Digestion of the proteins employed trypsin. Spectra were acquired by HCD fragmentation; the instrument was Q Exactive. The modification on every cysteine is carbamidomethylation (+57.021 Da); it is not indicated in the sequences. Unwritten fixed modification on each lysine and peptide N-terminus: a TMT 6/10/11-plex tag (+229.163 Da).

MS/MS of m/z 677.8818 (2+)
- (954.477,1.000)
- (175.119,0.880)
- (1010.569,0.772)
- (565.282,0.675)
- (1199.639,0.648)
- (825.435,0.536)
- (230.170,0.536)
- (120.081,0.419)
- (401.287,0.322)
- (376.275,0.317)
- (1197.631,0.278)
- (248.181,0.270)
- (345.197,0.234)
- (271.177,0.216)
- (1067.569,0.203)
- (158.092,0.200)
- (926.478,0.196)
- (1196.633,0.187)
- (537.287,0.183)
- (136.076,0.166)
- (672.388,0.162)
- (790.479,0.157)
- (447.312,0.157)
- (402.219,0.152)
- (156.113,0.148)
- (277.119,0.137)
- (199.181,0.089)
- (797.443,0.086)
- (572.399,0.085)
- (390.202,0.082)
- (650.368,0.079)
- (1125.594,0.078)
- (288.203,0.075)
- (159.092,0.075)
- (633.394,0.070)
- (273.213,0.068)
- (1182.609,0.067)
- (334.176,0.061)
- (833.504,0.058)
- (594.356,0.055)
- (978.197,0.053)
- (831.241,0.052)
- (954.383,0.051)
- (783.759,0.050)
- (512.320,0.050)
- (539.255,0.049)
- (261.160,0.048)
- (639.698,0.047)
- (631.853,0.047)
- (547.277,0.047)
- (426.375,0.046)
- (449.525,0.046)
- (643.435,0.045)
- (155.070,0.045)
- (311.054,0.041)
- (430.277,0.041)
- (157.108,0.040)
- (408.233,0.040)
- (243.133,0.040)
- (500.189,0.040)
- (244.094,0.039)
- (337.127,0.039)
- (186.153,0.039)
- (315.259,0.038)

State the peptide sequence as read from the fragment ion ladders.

The precursor's neutral mass is 1353.749 Da, given m/z 677.8818 and charge 2+.

For the y series, read from the C-terminus and start from water plus a proton (19.018):
y1 175.119: +156.101 = R
y2 288.203: +113.084 = L/I
y3 401.287: +113.084 = L/I
y ion 790.479: +389.192 = unidentified residues
y ion 1010.569: +220.090 = a gap that may be G + Y (this step gives no order)
MH+ minus the last y ion: 344.19 = D with the terminal +229.16

The b ladder begins at 1.007 (a proton) and is read from the N-terminus:
b1 345.197: +344.190 = D with the terminal +229.16
b2 402.219: +57.022 = G
b3 565.282: +163.063 = Y
b5 825.435: +260.153 = a gap that may be F + L/I (this step gives no order)
b6 954.477: +129.042 = possibly E
b7 1067.569: +113.092 = L/I
From the last b ion up to MH+ less water: 269.18 = a gap that may be L/I + R (this step gives no order)

These singly charged ions give only part of the sequence: DGY[260.153 Da][129.042 Da]LLR. L is written for L/I.

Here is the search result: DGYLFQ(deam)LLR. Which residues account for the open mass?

Gap 260.153 -> LF (260.152)
Gap 129.042 -> Q(deam) (129.043)
Whole peptide: calculated 1353.750 Da, measured 1353.749.

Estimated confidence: secure
Ion assignments:
954.477  b6
175.119  y1
1010.569  y8
565.282  b3
825.435  b5
230.170  intact tag
120.081  F immonium
401.287  y3
345.197  b1
271.177  y2-17
1067.569  b7
158.092  y1-17
926.478  a6
537.287  a3
136.076  Y immonium
790.479  y6
402.219  b2
277.119  int(FQ(deam))
797.443  a5
390.202  int(LFQ(deam))
288.203  y2
334.176  int(GYL)
512.320  y4-18
261.160  int(LF)
547.277  b3-18
157.108  y1-18
243.133  int(Q(deam)L)